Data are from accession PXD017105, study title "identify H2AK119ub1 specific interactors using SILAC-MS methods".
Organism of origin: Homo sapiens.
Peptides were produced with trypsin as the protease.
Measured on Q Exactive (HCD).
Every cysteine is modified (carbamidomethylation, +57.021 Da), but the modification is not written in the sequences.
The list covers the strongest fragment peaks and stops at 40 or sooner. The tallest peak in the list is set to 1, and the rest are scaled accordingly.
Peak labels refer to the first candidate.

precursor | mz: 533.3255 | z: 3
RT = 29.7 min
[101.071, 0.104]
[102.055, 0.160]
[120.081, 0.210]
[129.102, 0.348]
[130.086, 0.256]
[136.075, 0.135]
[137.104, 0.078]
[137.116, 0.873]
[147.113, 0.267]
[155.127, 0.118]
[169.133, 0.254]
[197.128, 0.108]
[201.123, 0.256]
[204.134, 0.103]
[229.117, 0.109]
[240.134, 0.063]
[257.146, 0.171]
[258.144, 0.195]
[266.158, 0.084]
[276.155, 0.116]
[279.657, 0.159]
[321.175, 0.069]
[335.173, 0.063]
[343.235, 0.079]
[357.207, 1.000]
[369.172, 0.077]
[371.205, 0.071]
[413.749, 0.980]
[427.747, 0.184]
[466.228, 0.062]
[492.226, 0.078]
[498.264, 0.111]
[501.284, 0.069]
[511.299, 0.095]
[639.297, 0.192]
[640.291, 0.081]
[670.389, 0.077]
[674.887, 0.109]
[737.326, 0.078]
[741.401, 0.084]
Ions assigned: 155.127 (y1 +K(+8.01)), 674.887 (y11++), 137.116 (y1-H2O), 266.158 (y2-NH3), 101.071 (imm. Q), 136.075 (imm. Y)
Putative peptide: LK(+8.01)DLYIR(+10.01)PNIAQK(+8.01) (confidence 50%)
Observed mass: 1596.955 Da